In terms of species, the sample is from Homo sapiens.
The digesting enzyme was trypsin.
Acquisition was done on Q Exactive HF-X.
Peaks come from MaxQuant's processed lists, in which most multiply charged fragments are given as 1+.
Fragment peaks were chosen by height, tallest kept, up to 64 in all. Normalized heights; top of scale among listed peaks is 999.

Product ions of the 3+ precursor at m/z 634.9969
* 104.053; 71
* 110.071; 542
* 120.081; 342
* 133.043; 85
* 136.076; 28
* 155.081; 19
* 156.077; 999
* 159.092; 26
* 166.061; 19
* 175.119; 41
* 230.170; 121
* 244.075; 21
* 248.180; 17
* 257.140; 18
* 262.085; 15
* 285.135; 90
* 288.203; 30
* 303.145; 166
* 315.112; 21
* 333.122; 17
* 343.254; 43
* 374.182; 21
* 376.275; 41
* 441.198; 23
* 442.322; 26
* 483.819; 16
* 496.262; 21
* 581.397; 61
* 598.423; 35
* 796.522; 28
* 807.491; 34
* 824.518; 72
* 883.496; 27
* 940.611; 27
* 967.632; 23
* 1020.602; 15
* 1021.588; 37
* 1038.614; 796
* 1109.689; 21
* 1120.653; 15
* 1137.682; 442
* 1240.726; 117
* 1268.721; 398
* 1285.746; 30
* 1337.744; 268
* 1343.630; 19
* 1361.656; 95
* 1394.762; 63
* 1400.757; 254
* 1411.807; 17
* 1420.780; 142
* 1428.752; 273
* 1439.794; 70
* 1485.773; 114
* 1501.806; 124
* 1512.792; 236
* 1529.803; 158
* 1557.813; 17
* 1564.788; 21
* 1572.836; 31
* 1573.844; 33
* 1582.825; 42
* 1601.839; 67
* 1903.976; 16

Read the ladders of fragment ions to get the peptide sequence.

A neutral mass of 1901.969 Da follows from the precursor at m/z 634.9969 with charge 3+.

y series, C-terminal end first, starting from the mass of water plus a proton (19.018):
y1 156.077: +137.059 = H
y2 303.145: +147.068 = F
y3 374.182: +71.037 = A
From the last y ion up to MH+: 1528.79 = a gap, not read here

b series, N-terminal residue first, counted from a proton (1.007):
b1 343.254: +342.247 = L/I with the terminal +229.16
b2 442.322: +99.068 = V
b3 598.423: +156.101 = R
b5 824.518: +226.095 = a gap consistent with E + P
b7 1038.614: +214.096 = a gap consistent with D + V
b8 1137.682: +99.068 = V
b9 1268.721: +131.039 = M
b10 1428.752: +160.031 = C(+57.02)
b11 1529.803: +101.051 = T
Last b -> MH+ - H2O (whole peptide): 355.16 = a gap, not read here

Putting the steps together: [TMT6plex]-LVR[226.095][214.096]VMC[Carbamidomethyl]TAFH. This is not a full sequence. I and L are not distinguished.

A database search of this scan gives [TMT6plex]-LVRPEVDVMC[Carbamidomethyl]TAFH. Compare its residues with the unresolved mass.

- PE: calculated 226.095, observed 226.095
- VD: calculated 214.095, observed 214.096
The whole peptide comes to 1901.969 Da, against 1901.969 measured.

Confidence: very strong
Assigned peaks: imm(M) = 104.053 | imm(H) = 110.071 | imm(F) = 120.081 | imm(C(cam)) = 133.043 | y1 = 156.077 | whole tag = 230.170 | C[Carbamidomethyl]T-18 internal = 244.075 | C[Carbamidomethyl]T internal = 262.085 | y2-18 = 285.135 | y2 = 303.145 | C[Carbamidomethyl]TA-18 internal = 315.112 | C[Carbamidomethyl]TA internal = 333.122 | b1 = 343.254 | y3 = 374.182 | PEVD internal = 441.198 | b2 = 442.322 | b3-17 = 581.397 | b3 = 598.423 | a5 = 796.522 | b5-17 = 807.491 | b5 = 824.518 | b7-18 = 1020.602 | b7-17 = 1021.588 | b7 = 1038.614 | a8 = 1109.689 | b8-17 = 1120.653 | b8 = 1137.682 | a9 = 1240.726 | b9 = 1268.721 | a10 = 1400.757 | b10 = 1428.752 | a11 = 1501.806 | b11 = 1529.803 | b12-18 = 1582.825